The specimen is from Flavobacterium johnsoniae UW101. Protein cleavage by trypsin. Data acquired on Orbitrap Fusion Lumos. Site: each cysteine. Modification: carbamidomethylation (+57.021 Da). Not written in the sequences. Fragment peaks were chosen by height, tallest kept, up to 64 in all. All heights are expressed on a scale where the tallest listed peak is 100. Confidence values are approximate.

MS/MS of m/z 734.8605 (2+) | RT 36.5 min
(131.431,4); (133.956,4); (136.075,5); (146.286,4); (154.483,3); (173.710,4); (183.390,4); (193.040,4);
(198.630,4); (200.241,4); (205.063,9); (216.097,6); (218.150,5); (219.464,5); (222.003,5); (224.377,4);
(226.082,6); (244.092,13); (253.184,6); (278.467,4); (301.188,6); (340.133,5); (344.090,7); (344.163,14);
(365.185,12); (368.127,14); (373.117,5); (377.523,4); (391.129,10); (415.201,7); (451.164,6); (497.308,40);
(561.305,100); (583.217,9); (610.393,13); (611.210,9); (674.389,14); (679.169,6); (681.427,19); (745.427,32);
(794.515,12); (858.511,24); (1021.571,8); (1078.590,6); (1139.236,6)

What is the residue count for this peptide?
The peptide has 13 residues.

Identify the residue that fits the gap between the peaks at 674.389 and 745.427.
Subtraction gives 71.038, which matches the residue mass of alanine (A) (71.037).

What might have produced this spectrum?
1. NEM(+15.99)GYIAIPVM(+15.99)AK, probability 99%

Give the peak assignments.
[(218.150, "y(2)+"), (365.185, "y(3)+"), (561.305, "y(5)+"), (674.389, "y(6)+"), (745.427, "y(7)+"), (858.511, "y(8)+"), (1021.571, "y(9)+"), (1078.590, "y(10)+"), (244.092, "b(2)+"), (391.129, "b(3)+"), (611.210, "b(5)+"), (301.188, "y(3)-CH4SO+"), (497.308, "y(5)-CH4SO+"), (610.393, "y(6)-CH4SO+"), (681.427, "y(7)-CH4SO+"), (794.515, "y(8)-CH4SO+"), (226.082, "b(2)-H2O+"), (373.117, "b(3)-H2O+"), (216.097, "a(2)+"), (583.217, "a(5)+"), (205.063, "M(+15.99)G internal"), (344.163, "PVM(+15.99) internal"), (368.127, "M(+15.99)GY internal"), (415.201, "PVM(+15.99)A internal"), (136.075, "immonium Y")]

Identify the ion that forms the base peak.
m/z 561.305 is identified as y(5)+, representing the last 5 residues (PVMAK), charge 1+.

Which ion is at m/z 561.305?
Peak m/z 561.305 -> y(5)+: the last 5 residues (PVMAK), charge 1+.

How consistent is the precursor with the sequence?
Calculated m/z: 734.8624; error: -2.5 ppm.